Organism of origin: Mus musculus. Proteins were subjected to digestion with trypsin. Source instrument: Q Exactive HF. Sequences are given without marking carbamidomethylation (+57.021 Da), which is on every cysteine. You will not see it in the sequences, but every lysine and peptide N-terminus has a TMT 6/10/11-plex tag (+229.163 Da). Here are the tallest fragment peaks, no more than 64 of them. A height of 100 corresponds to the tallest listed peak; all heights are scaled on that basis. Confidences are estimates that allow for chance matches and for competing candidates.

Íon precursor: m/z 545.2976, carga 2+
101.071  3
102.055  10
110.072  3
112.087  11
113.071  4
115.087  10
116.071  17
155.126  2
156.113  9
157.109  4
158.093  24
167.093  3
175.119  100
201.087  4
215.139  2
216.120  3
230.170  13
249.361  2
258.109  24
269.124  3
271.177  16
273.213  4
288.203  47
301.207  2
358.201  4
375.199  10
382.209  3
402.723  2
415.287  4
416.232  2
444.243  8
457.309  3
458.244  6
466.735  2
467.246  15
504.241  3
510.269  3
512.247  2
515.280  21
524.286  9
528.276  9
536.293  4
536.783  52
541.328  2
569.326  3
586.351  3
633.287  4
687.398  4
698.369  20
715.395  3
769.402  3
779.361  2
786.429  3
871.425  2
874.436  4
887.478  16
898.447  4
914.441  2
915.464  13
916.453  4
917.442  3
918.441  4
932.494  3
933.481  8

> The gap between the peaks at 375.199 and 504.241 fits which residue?
Gap 129.042: glutamate (E), residue mass 129.043.

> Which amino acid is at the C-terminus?
Arginine, R.

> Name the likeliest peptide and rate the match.
AREEAER 98%

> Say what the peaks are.
imm E at 102.055, imm R-NH3 at 112.087, y1-H2O at 157.109, y1-NH3 at 158.093, y1 at 175.119, int EA at 201.087, cleaved tag at 230.170, a1 at 273.213, b1 at 301.207, b4 2+ at 358.201, y3 at 375.199, b2 at 457.309, b6 2+ at 458.244, y4 at 504.241, p-H2O 2+ at 536.293, p-NH3 2+ at 536.783, b3-NH3 at 569.326, b3 at 586.351, y5 at 633.287, a4 at 687.398, b4-NH3 at 698.369, b4 at 715.395, b5-NH3 at 769.402, b5 at 786.429, b6-NH3 at 898.447

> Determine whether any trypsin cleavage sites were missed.
1; cleavage was missed after R2.